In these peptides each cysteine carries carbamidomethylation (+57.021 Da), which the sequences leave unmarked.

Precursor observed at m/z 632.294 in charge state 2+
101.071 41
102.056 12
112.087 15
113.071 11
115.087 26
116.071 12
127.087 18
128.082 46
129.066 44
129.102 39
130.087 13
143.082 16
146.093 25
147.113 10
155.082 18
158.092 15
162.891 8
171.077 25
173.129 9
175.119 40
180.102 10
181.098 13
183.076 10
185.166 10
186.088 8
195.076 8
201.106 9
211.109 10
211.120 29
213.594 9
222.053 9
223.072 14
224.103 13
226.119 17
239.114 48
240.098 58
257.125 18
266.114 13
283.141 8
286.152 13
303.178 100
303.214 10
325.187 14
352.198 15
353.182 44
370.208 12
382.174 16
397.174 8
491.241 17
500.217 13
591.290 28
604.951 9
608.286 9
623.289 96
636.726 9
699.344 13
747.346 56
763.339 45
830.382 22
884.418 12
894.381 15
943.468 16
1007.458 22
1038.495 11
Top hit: QQIMPM[Oxidation]TDQR
Match confidence: tentative, 55%
Other contenders: QQIM[Oxidation]PMTDQR [tentative, 40%]
Protein's organism: Brugia malayi; Observed mass: 1262.573 Da
Peak labels, taking the likeliest candidate:
y1: 175.119
y2: 303.178
y6: 763.339
y6++: 382.174
y7: 894.381
y8: 1007.458
b2: 257.125
b3: 370.208
y1-NH3: 158.092
y2-NH3: 286.152
y6-CH4SO: 699.344
y7-CH4SO: 830.382
y8-CH4SO: 943.468
b2-H2O: 239.114
b2-NH3: 240.098
b3-H2O: 352.198
b3-NH3: 353.182
a1: 101.071
precursor-H2O++: 623.289
imm. R-NH3: 112.087

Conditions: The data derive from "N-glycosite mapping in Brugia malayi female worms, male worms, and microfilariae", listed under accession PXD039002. The specimen is from Brugia malayi. Worm lysis in SDS/DTT, FASP trypsin digestion, optional Fbs1-GYR N-glycopeptide enrichment, PNGase F deglycosylation in 18O water; nanoLC C18 (Aurora 25 cm) 180 min gradient, Q Exactive, top-10 stepped-energy HCD, technical triplicates. Sample conditions: material: whole worms; time: adult male; treatment: PNGase F deglycosylation in 18O water; extract: total tryptic peptides (no enrichment). Protein digestion was performed with trypsin. Measured on Q Exactive.